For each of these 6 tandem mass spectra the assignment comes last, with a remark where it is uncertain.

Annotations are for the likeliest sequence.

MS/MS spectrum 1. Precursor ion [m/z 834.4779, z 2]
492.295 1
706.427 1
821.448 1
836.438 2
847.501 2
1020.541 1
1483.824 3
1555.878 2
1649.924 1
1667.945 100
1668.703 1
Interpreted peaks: y7 = 847.501, y12 = 1483.824, b5 = 492.295, b6 = 706.427, b7 = 821.448, b9 = 1020.541, precursor = 1667.945
Matches: {"IAGHLK(hib)DAQLFIQK": "40%"}

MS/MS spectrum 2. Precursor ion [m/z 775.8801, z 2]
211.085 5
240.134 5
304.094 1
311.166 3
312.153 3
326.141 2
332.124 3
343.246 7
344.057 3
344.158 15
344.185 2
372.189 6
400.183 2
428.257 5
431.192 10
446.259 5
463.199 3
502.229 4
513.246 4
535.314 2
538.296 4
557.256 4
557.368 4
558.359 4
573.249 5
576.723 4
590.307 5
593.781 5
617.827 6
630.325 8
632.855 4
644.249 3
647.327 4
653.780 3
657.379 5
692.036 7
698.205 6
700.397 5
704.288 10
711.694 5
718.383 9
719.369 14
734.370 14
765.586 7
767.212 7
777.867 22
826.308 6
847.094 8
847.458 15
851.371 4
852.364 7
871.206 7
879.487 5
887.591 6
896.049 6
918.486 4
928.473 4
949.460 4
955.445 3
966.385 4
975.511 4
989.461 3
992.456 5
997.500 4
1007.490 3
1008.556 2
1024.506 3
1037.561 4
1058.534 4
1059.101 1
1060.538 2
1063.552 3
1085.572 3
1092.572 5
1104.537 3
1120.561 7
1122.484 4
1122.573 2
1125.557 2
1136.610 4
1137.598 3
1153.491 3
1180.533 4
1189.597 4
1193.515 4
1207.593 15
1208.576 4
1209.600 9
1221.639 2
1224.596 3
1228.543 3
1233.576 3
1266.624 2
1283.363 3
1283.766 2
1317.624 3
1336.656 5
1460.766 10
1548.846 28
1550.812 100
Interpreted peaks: y4 = 344.158, y5 = 431.192, y7 = 704.288, y8 = 851.371, y9 = 966.385, y10 = 1180.533, b6 = 700.397, b7 = 847.458, b9 = 1120.561, b10 = 1207.593, b3-H2O = 240.134, b10-H2O = 1189.597, a9 = 1092.572
Matches: {"ISGIK(hib)DFSWSPGGN": "40%"}

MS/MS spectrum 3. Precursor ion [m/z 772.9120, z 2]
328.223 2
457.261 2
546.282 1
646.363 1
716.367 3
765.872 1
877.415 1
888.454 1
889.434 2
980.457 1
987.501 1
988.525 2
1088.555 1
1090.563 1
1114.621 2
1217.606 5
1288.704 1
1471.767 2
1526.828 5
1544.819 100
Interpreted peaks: y4 = 546.282, y7 = 888.454, y8 = 987.501, y9 = 1088.555, y10 = 1217.606, y11++ = 716.367, b2 = 328.223, b3 = 457.261, precursor = 1544.819
Matches: {"IK(hib)ETVDQVEELR": "40%"}

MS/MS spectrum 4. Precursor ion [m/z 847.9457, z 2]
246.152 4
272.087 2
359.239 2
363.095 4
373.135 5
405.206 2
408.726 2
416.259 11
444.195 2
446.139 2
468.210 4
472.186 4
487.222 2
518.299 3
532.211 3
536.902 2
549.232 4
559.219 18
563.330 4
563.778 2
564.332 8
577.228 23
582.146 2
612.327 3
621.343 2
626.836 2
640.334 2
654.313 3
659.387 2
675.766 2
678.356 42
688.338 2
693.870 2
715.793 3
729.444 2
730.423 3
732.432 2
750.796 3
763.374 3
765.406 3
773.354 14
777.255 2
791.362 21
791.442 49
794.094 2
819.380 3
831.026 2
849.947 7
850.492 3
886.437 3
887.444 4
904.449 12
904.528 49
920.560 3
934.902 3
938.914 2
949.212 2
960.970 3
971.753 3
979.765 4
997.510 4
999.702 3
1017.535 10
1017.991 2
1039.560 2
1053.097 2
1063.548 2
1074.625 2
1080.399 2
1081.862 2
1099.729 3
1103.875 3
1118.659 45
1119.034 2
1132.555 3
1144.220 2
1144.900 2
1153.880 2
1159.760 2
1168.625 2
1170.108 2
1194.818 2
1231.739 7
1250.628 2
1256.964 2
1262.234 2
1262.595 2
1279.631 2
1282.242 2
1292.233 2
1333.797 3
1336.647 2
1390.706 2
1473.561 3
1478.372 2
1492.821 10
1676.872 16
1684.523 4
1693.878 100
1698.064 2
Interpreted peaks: y2 = 246.152, y3 = 359.239, y4 = 416.259, y5 = 563.330, y6 = 678.356, y7 = 791.442, y8 = 904.528, y9 = 1118.659, y10 = 1231.739, y12 = 1492.821, b3 = 363.095, b5 = 577.228, b6 = 791.362, b7 = 904.449, b8 = 1017.535, b9 = 1132.555, b10 = 1279.631, b11 = 1336.647, b4-H2O = 446.139, b5-H2O = 559.219, b6-H2O = 773.354, b7-H2O = 886.437, b10-NH3 = 1262.595, a5 = 549.232
Matches: {"SDC(cam)TLK(hib)ILDFGLAR": "90%"}
Mass error: +3.5 ppm

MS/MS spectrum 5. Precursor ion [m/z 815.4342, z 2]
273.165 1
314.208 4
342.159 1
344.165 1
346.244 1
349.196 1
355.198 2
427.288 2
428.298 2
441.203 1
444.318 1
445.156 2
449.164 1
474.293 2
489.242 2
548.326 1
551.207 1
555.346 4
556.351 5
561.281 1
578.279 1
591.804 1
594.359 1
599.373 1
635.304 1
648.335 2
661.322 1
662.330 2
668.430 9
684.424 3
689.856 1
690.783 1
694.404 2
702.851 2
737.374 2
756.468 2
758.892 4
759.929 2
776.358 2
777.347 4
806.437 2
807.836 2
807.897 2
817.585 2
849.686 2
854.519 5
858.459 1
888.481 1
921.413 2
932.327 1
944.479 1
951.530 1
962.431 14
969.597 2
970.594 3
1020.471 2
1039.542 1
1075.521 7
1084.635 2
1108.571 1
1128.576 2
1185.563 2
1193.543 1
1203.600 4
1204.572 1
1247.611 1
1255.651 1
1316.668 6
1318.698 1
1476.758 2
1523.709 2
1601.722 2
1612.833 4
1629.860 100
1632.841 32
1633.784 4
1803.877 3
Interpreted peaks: y4 = 489.242, y6 = 661.322, y7 = 776.358, y8 = 962.431, y9 = 1075.521, y11 = 1316.668, b2 = 314.208, b3 = 427.288, b4 = 555.346, b5 = 668.430, b6 = 854.519, y10-H2O = 1185.563, b7-H2O = 951.530, precursor-H2O++ = 806.437, precursor = 1629.860
Matches: {"VK(hib)LQIWDTAGQER": "90%"}
Mass error: +1.0 ppm

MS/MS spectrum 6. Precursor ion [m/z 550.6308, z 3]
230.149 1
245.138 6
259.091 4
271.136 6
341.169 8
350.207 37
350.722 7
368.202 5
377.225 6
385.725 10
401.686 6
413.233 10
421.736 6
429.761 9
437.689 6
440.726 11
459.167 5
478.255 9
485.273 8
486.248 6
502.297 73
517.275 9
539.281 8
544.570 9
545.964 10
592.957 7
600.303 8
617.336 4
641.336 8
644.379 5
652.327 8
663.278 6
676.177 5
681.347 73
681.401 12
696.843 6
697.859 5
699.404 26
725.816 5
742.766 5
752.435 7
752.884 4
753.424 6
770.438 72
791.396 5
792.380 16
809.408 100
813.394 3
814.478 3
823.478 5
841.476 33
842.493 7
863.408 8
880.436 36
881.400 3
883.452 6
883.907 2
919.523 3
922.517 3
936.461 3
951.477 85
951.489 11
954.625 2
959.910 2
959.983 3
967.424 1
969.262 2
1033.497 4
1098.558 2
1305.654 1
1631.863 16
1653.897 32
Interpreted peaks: y5 = 681.347, y6 = 809.408, y7 = 880.436, y7++ = 440.726, y8 = 951.477, b4 = 485.273, b5 = 699.404, b5++ = 350.207, b6 = 770.438, b6++ = 385.725, b7 = 841.476, b9 = 1098.558, y6-H2O = 791.396, y6-NH3 = 792.380, y7-NH3 = 863.408, y12-NH3++ = 752.884, b5-H2O = 681.401, b6-H2O = 752.435, b6-NH3 = 753.424, b7-H2O = 823.478, a2 = 230.149, internal EE = 259.091
Matches: {"KENLK(hib)AAQEEYIK": "90%"}
Mass error: +2.0 ppm

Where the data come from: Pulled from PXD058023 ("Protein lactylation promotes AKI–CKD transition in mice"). The sample material stems from Mus musculus. Kidney tissue ground in liquid nitrogen and lysed in 8 M urea with deacetylase inhibitors (NAM, TSA). Proteins reduced with DTT, alkylated with iodoacetamide and digested with trypsin. Lactyl-lysine peptides enriched, analysed by LC-MS/MS on a timsTOF Pro. The protease here was trypsin. Run on timsTOF Pro. Peaks come from MaxQuant's processed lists, in which most multiply charged fragments are given as 1+.